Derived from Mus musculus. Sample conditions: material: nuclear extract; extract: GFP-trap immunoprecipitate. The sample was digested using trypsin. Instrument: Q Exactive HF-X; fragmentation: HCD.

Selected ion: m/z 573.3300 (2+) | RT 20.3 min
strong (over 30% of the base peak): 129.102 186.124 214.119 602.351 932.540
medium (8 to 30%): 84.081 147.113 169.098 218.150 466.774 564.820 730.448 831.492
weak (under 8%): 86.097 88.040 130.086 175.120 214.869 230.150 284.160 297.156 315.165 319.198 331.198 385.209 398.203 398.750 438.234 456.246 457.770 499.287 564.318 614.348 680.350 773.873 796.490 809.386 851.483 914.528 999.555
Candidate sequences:
1. NVTTKPSVTAK (prob. 0.99)
Chemical formula: C49H88N14O17; Mass error: +0.2 ppm; Share of listed intensity explained: 87%; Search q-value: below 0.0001; Measured neutral mass: 1144.645 Da
Ion assignments: 186.12 (a2), 602.35 (y6), 932.54 (y9), 129.10 (y1-H2O), 214.12 (b2), 466.77 (y9++), 147.11 (y1), 831.49 (y8), 564.82 (prec-NH3++), 730.45 (y7), 218.15 (y2), 84.08 (Imm-K-NH3), 315.17 (b3), 319.20 (y3), 130.09 (y1-NH3), 230.15 (internal TK), 398.20 (b4-H2O), 297.16 (b3-H2O), 284.16 (internal PSV), 914.53 (y9-H2O), 457.77 (y9-H2O++), 331.20 (internal TTK), 456.25 (b9-NH3++), 385.21 (internal PSVT), 999.56 (b10)